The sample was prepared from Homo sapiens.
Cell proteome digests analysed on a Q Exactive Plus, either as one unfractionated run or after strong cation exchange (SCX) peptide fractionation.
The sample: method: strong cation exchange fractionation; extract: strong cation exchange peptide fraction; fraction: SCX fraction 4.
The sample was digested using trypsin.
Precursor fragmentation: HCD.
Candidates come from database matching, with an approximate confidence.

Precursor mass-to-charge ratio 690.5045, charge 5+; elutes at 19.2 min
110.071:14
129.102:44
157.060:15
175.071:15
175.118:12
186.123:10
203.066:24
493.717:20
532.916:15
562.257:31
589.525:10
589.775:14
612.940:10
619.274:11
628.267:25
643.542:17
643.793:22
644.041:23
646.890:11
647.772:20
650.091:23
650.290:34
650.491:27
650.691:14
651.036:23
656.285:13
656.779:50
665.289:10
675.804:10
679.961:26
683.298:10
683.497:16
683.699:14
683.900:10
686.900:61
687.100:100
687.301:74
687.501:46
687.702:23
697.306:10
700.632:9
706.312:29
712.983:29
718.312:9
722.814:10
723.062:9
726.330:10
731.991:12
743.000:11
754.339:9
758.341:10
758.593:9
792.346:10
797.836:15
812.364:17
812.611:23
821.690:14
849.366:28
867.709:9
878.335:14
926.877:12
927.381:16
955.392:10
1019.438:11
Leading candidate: SDSEEKSDSEKKEDEEGKVGPGN(+0.98)HGTEGSGGER
Probability correct: 90%
Formula: C135H214N42O64
Calculated monoisotopic mass: 3447.4782 Da
Intensity explained: 69%
Bonds covered: 15 of 32
Protein: Translocation protein SEC62 (SEC62, Q99442)
Organism: Homo sapiens
Precursor neutral mass: 3447.486 Da
Order taken from the database: S1-D2, S3-D8, S9-K11, E13-D14, P21-N23, T26-E27, G28-E32
Peak assignments: 175.118 -> y1, 562.257 -> y6, 792.346 -> y8, 849.366 -> y9, 493.717 -> y10^2+, 628.267 -> y13^2+, 656.779 -> y14^2+, 706.312 -> y15^2+, 532.916 -> y17^3+, 743.000 -> y22^3+, 650.091 -> y31^5+, 203.066 -> b2, 878.335 -> b8, 675.804 -> b12^2+, 797.836 -> b14^2+, 926.877 -> b16^2+, 955.392 -> b17^2+, 1019.438 -> b18^2+, 679.961 -> b18^3+, 712.983 -> b19^3+, 731.991 -> b20^3+, 821.690 -> b23^3+, 647.772 -> y14-18^2+, 697.306 -> y15-18^2+, 175.071 -> a2, 686.900 -> precursor-18^5+, 687.100 -> precursor-17^5+, 186.123 -> int. GK, 110.071 -> immonium H, 650.290 -> y31^5+ M+1, 650.491 -> y31^5+ M+2, 650.691 -> y31^5+ M+3, 687.301 -> precursor-17^5+ M+1, 687.501 -> precursor-17^5+ M+2, 687.702 -> precursor-17^5+ M+3, 927.381 -> b16^2+ M+1